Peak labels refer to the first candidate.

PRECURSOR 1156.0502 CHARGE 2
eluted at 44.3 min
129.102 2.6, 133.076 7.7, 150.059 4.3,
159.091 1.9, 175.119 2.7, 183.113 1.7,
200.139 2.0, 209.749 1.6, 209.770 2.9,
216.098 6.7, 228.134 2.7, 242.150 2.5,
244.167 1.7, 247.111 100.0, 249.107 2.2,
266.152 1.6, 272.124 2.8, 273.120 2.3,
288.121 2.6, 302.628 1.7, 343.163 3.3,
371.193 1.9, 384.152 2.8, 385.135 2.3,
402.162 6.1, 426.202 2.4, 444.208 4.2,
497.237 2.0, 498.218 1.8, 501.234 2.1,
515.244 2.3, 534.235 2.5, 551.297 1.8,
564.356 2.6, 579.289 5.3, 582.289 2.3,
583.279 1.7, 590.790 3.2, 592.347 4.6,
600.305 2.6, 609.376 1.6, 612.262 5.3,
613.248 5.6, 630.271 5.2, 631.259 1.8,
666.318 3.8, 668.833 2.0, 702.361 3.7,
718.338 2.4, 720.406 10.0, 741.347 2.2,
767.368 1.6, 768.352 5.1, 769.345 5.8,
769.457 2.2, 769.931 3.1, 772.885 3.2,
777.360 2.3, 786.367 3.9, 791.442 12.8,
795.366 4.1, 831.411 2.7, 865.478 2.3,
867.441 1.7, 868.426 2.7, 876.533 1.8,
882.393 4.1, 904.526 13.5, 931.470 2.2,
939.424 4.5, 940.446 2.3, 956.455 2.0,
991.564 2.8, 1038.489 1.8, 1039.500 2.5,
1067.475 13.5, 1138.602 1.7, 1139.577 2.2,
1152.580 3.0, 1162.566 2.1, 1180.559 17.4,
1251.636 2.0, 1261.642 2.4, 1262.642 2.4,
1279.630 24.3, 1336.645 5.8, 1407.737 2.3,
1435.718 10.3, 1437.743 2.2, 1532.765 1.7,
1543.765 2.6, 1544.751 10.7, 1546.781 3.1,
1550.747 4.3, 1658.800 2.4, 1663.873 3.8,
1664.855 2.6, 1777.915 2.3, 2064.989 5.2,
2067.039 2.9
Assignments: {"150.059": "y1", "200.139": "internal-LN-CO", "216.098": "internal-NT", "228.134": "internal-LN", "242.150": "b2", "247.111": "y2", "272.124": "internal-GVD", "273.120": "internal-SGQ", "288.121": "internal-TGE", "343.163": "internal-DLN", "371.193": "internal-VGVD", "402.162": "internal-ESGQ", "444.208": "internal-DLNT", "551.297": "a5", "579.289": "b5", "590.790": "b11^2", "666.318": "b6", "668.833": "b13^2", "767.368": "b15-NH3^2", "777.360": "b7-H2O", "795.366": "b7", "882.393": "b8", "939.424": "b9", "1067.475": "b10", "1180.559": "b11", "1251.636": "a12", "1279.630": "b12", "1336.645": "b13", "1435.718": "b14", "1550.747": "b15", "2064.989": "b20"}
Matches: {"IQAEHSESGQLVGVDLNTGEPM": "99%"}
Theoretical neutral mass: 2310.0798 Da
Mass error: +2.6 ppm
Share of listed intensity explained: 53%
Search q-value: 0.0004
Measured neutral mass: 2310.086 Da
Termini: one end was not made by the enzyme

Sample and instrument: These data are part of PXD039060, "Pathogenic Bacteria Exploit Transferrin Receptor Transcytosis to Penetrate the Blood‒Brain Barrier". This sample is of Homo sapiens origin. Sample details: strain: HBMEC (human brain microvascular endothelial cells). The protease used was trypsin. Spectra were recorded on Q Exactive HF using HCD fragmentation.